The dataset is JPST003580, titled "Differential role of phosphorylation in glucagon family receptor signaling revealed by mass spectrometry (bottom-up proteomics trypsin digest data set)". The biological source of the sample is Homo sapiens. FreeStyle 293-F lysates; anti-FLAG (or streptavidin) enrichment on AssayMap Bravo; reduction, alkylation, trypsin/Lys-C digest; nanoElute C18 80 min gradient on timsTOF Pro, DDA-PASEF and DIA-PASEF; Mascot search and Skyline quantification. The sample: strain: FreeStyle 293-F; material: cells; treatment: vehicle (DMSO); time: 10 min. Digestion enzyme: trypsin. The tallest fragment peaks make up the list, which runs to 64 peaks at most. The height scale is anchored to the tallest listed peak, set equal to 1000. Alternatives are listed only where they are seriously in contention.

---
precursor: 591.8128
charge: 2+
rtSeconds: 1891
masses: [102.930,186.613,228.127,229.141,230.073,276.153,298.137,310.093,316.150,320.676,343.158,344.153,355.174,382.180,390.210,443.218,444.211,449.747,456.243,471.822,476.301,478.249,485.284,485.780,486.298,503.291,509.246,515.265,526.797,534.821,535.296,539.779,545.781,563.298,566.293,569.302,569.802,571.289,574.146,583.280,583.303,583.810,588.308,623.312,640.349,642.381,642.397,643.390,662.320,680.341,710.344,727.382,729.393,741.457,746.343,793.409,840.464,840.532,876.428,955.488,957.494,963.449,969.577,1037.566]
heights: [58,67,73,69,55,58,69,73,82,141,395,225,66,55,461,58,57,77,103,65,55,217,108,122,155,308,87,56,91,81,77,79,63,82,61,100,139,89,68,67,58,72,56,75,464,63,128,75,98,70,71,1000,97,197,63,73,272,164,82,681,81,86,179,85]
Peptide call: [Carbamidomethyl]-GLDISHISQR
Confidence in the match: 0.70
Also possible: something else [0.30]
Measured neutral mass: 1181.611 Da
Ions assigned: int DIS-H2O = 298.14; int DIS = 316.15; y5++ = 320.68; b3+ = 343.16; y3+ = 390.21; b4+ = 456.24; y8++ = 478.25; y4-H2O+ = 485.28; y4+ = 503.29; parent-NH3++ = 583.30; parent-NH3++ 13C = 583.81; y5+ = 640.35; b6-H2O+ = 662.32; b6+ = 680.34; y6-NH3+ = 710.34; y6+ = 727.38; b7+ = 793.41; y7+ = 840.46; y8+ = 955.49